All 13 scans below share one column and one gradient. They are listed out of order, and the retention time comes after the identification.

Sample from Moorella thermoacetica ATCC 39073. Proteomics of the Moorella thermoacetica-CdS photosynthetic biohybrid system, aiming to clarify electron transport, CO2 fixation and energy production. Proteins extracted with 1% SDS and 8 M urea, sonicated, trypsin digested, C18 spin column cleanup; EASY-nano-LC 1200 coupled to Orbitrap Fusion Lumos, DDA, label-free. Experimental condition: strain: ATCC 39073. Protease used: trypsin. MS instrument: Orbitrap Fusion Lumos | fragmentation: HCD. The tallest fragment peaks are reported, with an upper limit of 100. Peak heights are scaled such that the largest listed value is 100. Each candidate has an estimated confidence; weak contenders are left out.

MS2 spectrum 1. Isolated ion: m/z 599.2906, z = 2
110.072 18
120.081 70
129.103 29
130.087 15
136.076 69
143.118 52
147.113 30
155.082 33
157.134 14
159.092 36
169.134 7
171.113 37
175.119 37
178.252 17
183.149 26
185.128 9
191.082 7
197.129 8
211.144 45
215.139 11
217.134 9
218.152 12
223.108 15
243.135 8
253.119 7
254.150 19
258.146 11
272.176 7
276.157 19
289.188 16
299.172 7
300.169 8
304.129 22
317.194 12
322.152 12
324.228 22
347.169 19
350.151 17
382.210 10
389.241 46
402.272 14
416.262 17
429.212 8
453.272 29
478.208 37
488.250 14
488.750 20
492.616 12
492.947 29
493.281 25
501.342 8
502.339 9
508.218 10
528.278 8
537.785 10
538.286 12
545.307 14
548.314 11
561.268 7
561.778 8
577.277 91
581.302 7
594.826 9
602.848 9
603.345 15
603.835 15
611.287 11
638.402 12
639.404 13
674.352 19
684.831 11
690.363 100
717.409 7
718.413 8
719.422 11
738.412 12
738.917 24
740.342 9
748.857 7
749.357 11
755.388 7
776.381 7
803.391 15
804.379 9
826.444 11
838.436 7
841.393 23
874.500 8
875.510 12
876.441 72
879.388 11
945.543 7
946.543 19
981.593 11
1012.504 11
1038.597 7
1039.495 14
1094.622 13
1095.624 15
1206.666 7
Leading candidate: GTYWLVMGDR - very strong, 99%
Fragment matches:
ion	m/z
Imm-Y	136.076
Imm-W	159.092
y1	175.119
b3-H2O	304.129
y3	347.169
y4	478.208
b4	508.218
y9-H2O++	561.778
y5	577.277
y6	690.363
y7	876.441
y8	1039.495
Apparently also in the isolation window: AVFPGVQGGPLMHVIAAK (3+, m/z 598.00): y1 147.113, b2 171.113, y2 218.152, y3 289.188, y4 402.272, y5 501.342, y6 638.402
RT (min): 80.3

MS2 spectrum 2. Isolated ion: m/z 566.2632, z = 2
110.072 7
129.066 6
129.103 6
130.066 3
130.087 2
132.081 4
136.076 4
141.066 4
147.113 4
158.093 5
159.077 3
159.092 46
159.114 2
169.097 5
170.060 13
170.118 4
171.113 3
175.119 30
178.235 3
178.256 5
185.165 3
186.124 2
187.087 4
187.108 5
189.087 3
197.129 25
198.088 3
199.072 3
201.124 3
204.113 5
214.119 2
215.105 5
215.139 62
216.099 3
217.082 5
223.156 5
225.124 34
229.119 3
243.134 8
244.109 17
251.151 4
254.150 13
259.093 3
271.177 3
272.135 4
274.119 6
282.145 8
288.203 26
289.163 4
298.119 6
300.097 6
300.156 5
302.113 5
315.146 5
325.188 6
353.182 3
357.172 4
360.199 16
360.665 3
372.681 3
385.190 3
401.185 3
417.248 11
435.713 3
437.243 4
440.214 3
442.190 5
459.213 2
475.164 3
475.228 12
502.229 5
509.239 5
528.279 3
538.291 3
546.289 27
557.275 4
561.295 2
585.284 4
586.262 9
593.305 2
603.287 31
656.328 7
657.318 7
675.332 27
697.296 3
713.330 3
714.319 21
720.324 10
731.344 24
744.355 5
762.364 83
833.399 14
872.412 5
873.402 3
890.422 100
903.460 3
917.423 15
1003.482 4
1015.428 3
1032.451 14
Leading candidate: VDWQQDANR - very strong, 99%
Fragment matches:
ion	m/z
y1-NH3	158.093
Imm-W	159.092
y1	175.119
a2	187.108
b2	215.105
y2-NH3	272.135
y2	289.163
y6-H2O++	357.172
y3	360.199
b3	401.185
y7++	459.213
y4	475.228
y5-NH3	586.262
y5	603.287
y6-H2O	713.330
y6-NH3	714.319
y6	731.344
y7	917.423
y8-NH3	1015.428
y8	1032.451
Apparently also in the isolation window: ELGASEEEIR (2+, m/z 566.78): b2 243.134, y2 288.203, b3 300.156, y3 417.248, y4 546.289, y5 675.332, y6 762.364, y7 833.399, y8 890.422
RT (min): 29.1

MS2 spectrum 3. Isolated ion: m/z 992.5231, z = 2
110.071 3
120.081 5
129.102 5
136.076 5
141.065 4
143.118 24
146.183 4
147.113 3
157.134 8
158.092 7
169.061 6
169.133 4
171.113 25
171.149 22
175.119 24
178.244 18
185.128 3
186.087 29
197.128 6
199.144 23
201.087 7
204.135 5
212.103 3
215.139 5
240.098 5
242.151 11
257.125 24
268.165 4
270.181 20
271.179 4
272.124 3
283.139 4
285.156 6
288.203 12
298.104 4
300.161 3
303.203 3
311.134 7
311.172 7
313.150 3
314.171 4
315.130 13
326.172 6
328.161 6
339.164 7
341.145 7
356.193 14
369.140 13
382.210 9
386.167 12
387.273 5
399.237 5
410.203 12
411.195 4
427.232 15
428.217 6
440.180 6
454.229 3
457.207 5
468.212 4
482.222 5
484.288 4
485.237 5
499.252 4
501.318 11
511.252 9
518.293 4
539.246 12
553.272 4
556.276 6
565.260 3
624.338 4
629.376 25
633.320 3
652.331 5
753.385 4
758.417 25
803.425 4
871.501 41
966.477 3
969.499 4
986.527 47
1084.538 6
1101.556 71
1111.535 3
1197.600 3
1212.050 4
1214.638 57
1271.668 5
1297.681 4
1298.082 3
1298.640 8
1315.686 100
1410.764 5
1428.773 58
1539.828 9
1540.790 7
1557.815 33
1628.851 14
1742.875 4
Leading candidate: AVANAELTLDDIEQNVIR - very strong, 99%
Fragment matches:
ion	m/z
a2	143.118
y1-NH3	158.092
b2	171.113
y1	175.119
int. AN	186.087
int. LT-H2O	197.128
int. AE	201.087
int. LT	215.139
b3	242.151
int. ANA	257.125
y2-NH3	271.179
int. VAN	285.156
y2	288.203
int. AEL	314.171
int. NAE	315.130
b4-NH3	339.164
b4	356.193
int. ANAE	386.167
y3	387.273
a5	399.237
b5-NH3	410.203
b5	427.232
int. NAEL	428.217
y4-NH3	484.288
int. IEQN	485.237
y4	501.318
b6-NH3	539.246
b6	556.276
y5	629.376
b7-NH3	652.331
b8-NH3	753.385
y6	758.417
y7	871.501
y8-NH3	969.499
y8	986.527
y9-NH3	1084.538
y9	1101.556
y10	1214.638
y11-H2O	1297.681
y11	1315.686
y12-H2O	1410.764
y12	1428.773
y13-NH3	1540.790
y13	1557.815
y14	1628.851
RT (min): 103.5

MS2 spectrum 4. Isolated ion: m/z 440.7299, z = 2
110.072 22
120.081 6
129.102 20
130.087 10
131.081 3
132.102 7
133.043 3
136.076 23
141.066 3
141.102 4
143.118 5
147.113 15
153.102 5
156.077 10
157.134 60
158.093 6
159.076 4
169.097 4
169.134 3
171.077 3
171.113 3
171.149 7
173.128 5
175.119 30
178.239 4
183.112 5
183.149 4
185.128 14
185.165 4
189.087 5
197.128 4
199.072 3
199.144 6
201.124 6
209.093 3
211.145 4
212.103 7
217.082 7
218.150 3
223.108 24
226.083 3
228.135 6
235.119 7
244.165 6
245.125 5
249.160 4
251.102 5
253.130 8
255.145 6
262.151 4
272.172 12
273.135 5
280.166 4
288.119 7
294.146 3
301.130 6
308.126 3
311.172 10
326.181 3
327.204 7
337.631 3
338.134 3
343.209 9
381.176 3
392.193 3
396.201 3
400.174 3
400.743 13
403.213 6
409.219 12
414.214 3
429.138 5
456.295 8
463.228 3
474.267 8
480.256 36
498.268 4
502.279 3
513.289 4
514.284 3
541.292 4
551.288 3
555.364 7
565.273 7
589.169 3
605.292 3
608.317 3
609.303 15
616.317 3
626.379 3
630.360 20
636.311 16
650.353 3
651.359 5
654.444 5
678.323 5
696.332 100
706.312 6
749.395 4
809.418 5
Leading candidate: ALSEAFSR - very strong, 99%
Fragment matches:
ion	m/z
Imm-F	120.081
a2	157.134
y1-NH3	158.093
y1	175.119
b2	185.128
a3	244.165
y2-NH3	245.125
y2	262.151
int. SEA	288.119
y3-NH3	392.193
y3	409.219
y4-NH3	463.228
y4	480.256
y5	609.303
y6-H2O	678.323
y6	696.332
y7	809.418
RT (min): 30.1

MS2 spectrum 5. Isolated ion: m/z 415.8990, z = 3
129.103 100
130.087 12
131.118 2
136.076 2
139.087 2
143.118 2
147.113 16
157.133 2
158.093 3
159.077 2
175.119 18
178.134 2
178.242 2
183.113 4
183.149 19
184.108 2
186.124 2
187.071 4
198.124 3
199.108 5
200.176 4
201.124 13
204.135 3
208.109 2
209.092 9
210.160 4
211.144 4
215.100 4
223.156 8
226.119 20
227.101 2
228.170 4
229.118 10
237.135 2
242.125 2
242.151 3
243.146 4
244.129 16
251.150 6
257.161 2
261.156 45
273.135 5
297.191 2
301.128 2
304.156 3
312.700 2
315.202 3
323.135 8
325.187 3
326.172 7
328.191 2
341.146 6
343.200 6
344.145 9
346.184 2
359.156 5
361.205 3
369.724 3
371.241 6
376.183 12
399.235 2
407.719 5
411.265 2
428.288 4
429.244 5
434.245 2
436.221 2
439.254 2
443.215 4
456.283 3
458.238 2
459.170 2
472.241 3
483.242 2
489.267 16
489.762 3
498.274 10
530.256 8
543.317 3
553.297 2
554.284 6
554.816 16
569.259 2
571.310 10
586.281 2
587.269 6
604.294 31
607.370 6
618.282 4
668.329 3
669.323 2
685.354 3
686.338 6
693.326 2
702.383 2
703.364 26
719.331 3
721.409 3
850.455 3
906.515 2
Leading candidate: HLQENPRPVR - very strong, 99%
Fragment matches:
ion	m/z
y1-NH3	158.093
y1	175.119
y3++	186.124
a2	223.156
b2	251.150
y2-NH3	257.161
y5++	312.700
int. ENP-H2O	323.135
int. ENP	341.146
y6++	369.724
y3	371.241
y7++	434.245
y8-H2O++	489.267
y8-NH3++	489.762
y8++	498.274
y9++	554.816
y5-NH3	607.370
y6-NH3	721.409
y7-NH3	850.455
Apparently also in the isolation window: KVDLDNK (2+, m/z 416.23): y1 147.113, b2 228.170, y2 261.156, b3 343.200, y3 376.183, b4 456.283, b5 571.310, y5 604.294, b6 685.354, y6 703.364
RT (min): 10.7

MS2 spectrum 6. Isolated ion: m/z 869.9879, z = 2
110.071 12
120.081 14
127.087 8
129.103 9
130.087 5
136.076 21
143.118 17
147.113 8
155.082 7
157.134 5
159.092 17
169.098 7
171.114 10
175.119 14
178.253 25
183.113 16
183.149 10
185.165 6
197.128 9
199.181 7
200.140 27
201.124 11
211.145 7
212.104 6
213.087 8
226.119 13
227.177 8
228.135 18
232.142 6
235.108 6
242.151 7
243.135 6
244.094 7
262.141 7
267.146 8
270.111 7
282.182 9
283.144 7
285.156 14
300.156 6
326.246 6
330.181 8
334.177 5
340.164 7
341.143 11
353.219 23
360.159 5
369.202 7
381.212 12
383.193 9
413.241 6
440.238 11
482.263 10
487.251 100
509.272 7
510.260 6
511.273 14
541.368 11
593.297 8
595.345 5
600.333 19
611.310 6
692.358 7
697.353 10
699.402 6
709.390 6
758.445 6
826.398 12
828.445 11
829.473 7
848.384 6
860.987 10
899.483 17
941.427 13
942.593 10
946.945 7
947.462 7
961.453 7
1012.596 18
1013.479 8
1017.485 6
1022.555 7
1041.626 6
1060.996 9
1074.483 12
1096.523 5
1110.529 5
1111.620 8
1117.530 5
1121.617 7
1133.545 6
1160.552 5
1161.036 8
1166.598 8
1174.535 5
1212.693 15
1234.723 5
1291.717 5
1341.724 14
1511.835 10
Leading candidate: QVGIETVLAEVLPQDK - very strong, 99%
Fragment matches:
ion	m/z
y1-H2O	129.103
y1-NH3	130.087
y1	147.113
a2	200.140
b2	228.135
y2	262.141
b3-H2O	267.146
b3	285.156
int. GIE	300.156
int. PQD	341.143
b4-NH3	381.212
int. VLAE	413.241
y4	487.251
b5-H2O	509.272
b5-NH3	510.260
y5	600.333
b6-NH3	611.310
y6	699.402
b7-H2O	709.390
y7	828.445
p-H2O++	860.987
y8	899.483
b10-H2O	1022.555
b11-H2O	1121.617
y11	1212.693
y12	1341.724
y14	1511.835
RT (min): 105.8

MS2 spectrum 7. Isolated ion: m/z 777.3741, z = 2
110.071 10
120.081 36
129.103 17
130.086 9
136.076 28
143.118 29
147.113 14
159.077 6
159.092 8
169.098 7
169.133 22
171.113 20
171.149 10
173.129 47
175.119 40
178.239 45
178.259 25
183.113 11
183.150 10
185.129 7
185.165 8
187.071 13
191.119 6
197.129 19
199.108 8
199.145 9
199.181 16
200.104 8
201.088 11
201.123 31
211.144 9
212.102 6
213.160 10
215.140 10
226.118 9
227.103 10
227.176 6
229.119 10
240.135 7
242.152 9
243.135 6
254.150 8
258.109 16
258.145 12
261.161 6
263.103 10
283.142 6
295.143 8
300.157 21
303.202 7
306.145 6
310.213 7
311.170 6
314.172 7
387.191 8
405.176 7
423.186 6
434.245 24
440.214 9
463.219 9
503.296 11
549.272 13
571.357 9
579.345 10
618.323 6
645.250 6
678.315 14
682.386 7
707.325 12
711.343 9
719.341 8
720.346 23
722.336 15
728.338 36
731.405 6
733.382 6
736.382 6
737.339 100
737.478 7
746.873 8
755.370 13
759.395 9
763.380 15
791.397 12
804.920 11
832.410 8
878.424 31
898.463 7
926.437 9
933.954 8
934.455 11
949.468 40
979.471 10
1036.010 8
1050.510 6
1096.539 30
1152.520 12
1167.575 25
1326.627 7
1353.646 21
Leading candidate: SLGEAFASIEDMGVK - strong, 90%
Fragment matches:
ion	m/z
Imm-F	120.081
y1-H2O	129.103
y1-NH3	130.086
y1	147.113
a2	173.129
b2-H2O	183.113
b2	201.123
b3-H2O	240.135
int. GEA	258.109
b3	258.145
int. LGE	300.157
y3	303.202
int. FAS	306.145
b4	387.191
int. GEAF	405.176
y4	434.245
b5-H2O	440.214
y5	549.272
y6	678.315
y7	791.397
y8	878.424
y9	949.468
y10	1096.539
y11	1167.575
y13	1353.646
RT (min): 96.6

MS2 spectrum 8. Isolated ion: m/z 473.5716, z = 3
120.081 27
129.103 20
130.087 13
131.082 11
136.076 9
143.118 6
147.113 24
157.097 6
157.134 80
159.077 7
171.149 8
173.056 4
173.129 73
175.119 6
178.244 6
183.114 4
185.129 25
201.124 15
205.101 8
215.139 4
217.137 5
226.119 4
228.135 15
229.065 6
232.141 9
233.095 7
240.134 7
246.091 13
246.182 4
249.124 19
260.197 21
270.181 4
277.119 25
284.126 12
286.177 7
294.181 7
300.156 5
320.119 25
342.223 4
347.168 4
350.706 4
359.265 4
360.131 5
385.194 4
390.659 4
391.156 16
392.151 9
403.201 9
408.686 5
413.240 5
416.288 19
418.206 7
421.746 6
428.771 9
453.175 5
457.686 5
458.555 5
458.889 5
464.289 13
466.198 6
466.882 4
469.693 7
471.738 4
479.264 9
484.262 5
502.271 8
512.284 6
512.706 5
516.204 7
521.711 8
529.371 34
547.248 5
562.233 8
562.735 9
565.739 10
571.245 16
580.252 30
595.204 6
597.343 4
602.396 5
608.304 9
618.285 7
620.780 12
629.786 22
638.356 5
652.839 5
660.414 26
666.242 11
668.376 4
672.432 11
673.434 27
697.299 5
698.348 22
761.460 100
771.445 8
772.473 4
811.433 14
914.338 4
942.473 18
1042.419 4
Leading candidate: SIFEMLGEHEVK - very strong, 99%
Fragment matches:
ion	m/z
Imm-F	120.081
y1-H2O	129.103
y1-NH3	130.087
y1	147.113
a2	173.129
b2-H2O	183.114
b2	201.124
y2	246.182
y8++	471.738
y4	512.284
y6	698.348
y7	811.433
y8	942.473
Apparently also in the isolation window: ALTMLGVLK (2+, m/z 473.29): b2 185.129, y2 260.197, b3 286.177, y3 359.265, y4 416.288, y5 529.371, y6 660.414, y7 761.460
RT (min): 73.2

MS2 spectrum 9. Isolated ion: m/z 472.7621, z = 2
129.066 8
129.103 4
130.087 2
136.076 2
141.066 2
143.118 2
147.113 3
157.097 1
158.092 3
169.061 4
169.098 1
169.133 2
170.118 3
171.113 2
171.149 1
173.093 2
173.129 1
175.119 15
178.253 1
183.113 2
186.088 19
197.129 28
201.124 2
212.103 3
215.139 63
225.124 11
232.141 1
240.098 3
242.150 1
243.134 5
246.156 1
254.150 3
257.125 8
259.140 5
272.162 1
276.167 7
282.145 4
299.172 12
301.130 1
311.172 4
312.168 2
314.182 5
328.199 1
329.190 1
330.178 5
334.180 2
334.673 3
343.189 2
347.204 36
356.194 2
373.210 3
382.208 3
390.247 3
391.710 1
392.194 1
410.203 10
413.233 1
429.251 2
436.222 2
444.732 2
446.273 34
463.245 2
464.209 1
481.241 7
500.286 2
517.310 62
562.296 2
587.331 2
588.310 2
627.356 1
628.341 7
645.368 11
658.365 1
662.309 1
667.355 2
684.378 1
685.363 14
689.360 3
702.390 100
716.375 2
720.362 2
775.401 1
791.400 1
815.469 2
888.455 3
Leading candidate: EIGQAVATR - very strong, 99%
Fragment matches:
ion	m/z
int. IG-CO	143.118
y1-NH3	158.092
int. IG	171.113
int. AT	173.093
y1	175.119
int. GQ	186.088
a2	215.139
b2-H2O	225.124
int. AVA	242.150
b2	243.134
int. GQA	257.125
y2-NH3	259.140
a3	272.162
y2	276.167
b3-H2O	282.145
int. IGQ	299.172
y6-H2O++	314.182
y3-H2O	329.190
y3-NH3	330.178
y7-NH3++	343.189
y3	347.204
int. GQAV	356.194
b4-H2O	410.203
y4-NH3	429.251
y4	446.273
b5-H2O	481.241
y5-NH3	500.286
y5	517.310
y6-H2O	627.356
y6-NH3	628.341
y6	645.368
y7-H2O	684.378
y7-NH3	685.363
y7	702.390
y8	815.469
RT (min): 17.0

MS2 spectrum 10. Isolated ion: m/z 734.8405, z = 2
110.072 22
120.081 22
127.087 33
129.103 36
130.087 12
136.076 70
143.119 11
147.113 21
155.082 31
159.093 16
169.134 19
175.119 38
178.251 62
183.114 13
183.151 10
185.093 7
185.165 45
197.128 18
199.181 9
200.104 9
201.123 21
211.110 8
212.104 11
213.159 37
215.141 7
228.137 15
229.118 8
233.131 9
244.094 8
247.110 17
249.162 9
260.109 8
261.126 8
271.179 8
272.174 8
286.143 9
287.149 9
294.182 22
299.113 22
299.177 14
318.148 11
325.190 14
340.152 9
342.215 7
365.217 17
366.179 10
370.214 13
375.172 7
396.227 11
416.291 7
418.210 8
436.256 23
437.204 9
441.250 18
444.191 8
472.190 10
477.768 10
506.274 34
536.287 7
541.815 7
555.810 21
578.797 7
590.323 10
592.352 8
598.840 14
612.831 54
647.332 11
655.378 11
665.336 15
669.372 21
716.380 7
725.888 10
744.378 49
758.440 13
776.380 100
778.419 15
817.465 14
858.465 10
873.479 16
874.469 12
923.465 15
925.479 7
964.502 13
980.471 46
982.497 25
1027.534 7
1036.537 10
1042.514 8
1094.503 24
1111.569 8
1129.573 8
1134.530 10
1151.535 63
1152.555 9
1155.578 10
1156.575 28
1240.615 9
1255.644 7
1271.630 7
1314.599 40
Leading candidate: GPYGNGFPLEMMR - very strong, 99%
Fragment matches:
ion	m/z
Imm-F	120.081
a2	127.087
Imm-Y	136.076
b2	155.082
y1	175.119
b3	318.148
y3	437.204
y6	776.380
y8	980.471
y10	1151.535
y11	1314.599
RT (min): 87.7

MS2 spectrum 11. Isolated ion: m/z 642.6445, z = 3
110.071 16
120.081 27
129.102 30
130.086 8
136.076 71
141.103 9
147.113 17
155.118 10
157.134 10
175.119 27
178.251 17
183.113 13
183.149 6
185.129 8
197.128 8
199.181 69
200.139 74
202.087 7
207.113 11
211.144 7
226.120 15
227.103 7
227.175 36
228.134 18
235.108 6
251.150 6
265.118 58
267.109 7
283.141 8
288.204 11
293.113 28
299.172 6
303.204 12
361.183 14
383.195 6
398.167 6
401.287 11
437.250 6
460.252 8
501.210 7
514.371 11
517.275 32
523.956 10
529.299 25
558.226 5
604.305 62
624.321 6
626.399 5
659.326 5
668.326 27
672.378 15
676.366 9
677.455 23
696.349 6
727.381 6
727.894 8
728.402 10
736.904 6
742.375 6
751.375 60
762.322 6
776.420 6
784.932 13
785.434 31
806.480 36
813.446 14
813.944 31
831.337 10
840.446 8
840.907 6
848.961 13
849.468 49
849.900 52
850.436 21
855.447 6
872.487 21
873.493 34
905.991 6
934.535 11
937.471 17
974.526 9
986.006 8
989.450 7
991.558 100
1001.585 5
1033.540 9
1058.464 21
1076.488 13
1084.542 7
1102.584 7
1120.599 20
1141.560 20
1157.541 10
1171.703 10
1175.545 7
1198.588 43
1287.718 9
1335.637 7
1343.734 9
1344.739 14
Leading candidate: NIAYEHGGFSVFSGVGER - very strong, 99%
Fragment matches:
ion	m/z
Imm-H	110.071
Imm-F	120.081
Imm-Y	136.076
y1	175.119
a2	200.139
b2	228.134
b3	299.172
y3	361.183
y4	460.252
int. AYEH	501.210
y5	517.275
y6	604.305
y13-H2O++	659.326
y13++	668.326
y7	751.375
y16++	849.900
y8	850.436
y9	937.471
b9	989.450
b10-H2O	1058.464
b10	1076.488
y10	1084.542
y11	1141.560
b11-H2O	1157.541
b11	1175.545
y12	1198.588
y13	1335.637
Apparently also in the isolation window: YEGQEYLIIR (2+, m/z 642.33): y2 288.204, b2 293.113, y3 401.287, y4 514.371, y6 806.480, y7 934.535, y8 991.558, y9 1120.599
RT (min): 70.3

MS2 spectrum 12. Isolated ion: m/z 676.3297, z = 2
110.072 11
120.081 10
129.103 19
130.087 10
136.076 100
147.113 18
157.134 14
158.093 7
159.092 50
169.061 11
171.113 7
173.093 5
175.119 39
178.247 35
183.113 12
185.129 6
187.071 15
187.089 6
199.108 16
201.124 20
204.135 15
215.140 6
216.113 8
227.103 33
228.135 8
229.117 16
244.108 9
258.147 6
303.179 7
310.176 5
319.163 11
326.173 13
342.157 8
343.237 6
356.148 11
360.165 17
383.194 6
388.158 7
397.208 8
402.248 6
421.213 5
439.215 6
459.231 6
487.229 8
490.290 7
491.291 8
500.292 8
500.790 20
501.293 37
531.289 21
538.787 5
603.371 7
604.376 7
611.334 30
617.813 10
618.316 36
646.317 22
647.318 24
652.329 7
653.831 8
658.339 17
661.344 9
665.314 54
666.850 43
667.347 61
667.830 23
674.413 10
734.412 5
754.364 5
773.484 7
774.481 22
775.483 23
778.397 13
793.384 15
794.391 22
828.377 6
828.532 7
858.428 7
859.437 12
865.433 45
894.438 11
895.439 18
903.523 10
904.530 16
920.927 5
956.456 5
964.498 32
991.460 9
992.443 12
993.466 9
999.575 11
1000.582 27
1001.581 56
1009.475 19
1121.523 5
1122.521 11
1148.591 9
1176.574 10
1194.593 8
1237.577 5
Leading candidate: GSGWVSLPEEYK - very strong, 99%
Fragment matches:
ion	m/z
y1-H2O	129.103
y1-NH3	130.087
Imm-Y	136.076
y1	147.113
Imm-W	159.092
y2	310.176
int. PEE	356.148
a4	360.165
b4	388.158
y3	439.215
a5	459.231
b5	487.229
y5	665.314
y6	778.397
y7	865.433
y8	964.498
RT (min): 71.0

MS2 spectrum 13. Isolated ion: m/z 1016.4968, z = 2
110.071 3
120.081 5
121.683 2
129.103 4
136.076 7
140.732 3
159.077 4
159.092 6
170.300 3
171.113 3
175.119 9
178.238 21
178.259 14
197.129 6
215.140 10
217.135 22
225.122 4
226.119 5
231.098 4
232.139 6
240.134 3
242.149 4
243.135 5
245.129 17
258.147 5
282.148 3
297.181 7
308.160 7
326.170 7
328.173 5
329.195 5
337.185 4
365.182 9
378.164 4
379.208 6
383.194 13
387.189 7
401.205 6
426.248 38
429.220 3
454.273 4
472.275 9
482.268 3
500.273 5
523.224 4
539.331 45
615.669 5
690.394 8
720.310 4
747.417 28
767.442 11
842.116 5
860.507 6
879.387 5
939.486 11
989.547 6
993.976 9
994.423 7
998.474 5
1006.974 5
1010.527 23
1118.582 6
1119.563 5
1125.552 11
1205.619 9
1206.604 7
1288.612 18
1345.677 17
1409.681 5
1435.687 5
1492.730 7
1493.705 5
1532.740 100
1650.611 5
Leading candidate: ELTGVPFYDAGDLDLPPGR - strong, 90%
Fragment matches:
ion	m/z
Imm-F	120.081
Imm-Y	136.076
int. TG	159.077
y1	175.119
int. VP	197.129
a2	215.140
int. PF-CO	217.135
b2-H2O	225.122
y2	232.139
int. TGV-H2O	240.134
b2	243.135
int. PF	245.129
int. TGV	258.147
b3-H2O	326.170
y3	329.195
b4-H2O	383.194
b4	401.205
y4	426.248
a5	472.275
b5-H2O	482.268
b5	500.273
y5	539.331
y7	767.442
y9	939.486
y10	1010.527
y11	1125.552
y12	1288.612
y13	1435.687
y14	1532.740
RT (min): 100.7